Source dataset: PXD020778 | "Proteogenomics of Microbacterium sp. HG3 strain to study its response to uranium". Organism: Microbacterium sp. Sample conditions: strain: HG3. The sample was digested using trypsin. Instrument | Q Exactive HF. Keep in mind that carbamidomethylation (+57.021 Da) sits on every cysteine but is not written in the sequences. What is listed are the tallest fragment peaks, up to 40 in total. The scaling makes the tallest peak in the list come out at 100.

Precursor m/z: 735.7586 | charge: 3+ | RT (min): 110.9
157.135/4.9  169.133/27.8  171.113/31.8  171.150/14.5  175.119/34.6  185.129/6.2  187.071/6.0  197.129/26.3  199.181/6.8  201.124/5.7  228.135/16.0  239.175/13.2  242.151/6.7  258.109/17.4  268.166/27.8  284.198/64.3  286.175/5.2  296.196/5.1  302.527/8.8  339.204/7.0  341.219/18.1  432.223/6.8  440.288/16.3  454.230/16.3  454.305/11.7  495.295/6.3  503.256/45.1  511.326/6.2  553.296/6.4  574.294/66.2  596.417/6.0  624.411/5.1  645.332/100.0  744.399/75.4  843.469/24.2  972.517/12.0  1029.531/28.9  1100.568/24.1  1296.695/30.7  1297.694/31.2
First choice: GLLIGVALTAPVAGEVVAAAQER (confidence 0.99)
Mods: none; Formula: C98H169N27O30; Precursor error: +0.5 ppm; Explained intensity: 91%; Bond coverage: 15 of 22
Peak assignments: 157.135: int(AL-CO), 169.133: int(PV-CO), 171.113: b2, 175.119: y1, 185.129: int(AL), 187.071: int(GE), 197.129: int(PV), 228.135: int(GVA), 242.151: int(VAA), 258.109: int(QE), 268.166: int(APV), 284.198: b3, 286.175: int(ALT), 339.204: int(APVA), 341.219: int(IGVA), 432.223: y3, 454.230: int(PVAGE), 454.305: b5, 503.256: y4, 553.296: int(PVAGEV), 574.294: y5, 596.417: a7, 624.411: b7, 645.332: y6, 744.399: y7, 843.469: y8, 972.517: y9, 1029.531: y10, 1100.568: y11, 1296.695: y13, 1297.694: y13 isotope